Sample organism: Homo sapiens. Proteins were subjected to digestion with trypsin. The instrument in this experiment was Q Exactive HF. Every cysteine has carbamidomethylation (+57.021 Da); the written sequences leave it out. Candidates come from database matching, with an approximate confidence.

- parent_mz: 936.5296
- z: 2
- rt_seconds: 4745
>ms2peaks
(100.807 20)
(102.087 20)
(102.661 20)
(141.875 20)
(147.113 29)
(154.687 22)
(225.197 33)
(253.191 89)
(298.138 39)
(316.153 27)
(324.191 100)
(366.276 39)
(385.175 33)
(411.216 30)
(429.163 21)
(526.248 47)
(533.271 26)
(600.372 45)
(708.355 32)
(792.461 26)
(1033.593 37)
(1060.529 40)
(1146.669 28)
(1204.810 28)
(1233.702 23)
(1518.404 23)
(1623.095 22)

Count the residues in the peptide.
Residue count: 16.

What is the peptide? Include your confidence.
[Gln->pyro-Glu]-QVLSDLSIQIYQQLIK
Reliability: 0.99

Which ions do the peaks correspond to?
| m/z | ion |
|---|---|
| 147.11 | y1 |
| 792.46 | y6 |
| 1033.59 | y8 |
| 1146.67 | y9 |
| 1233.70 | y10 |
| 324.19 | b3 |
| 411.22 | b4 |
| 526.25 | b5 |
| 708.36 | b7-H2O |
| 533.27 | int. QIYQ |

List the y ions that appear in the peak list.
y1, y6, y8, y9 and y10.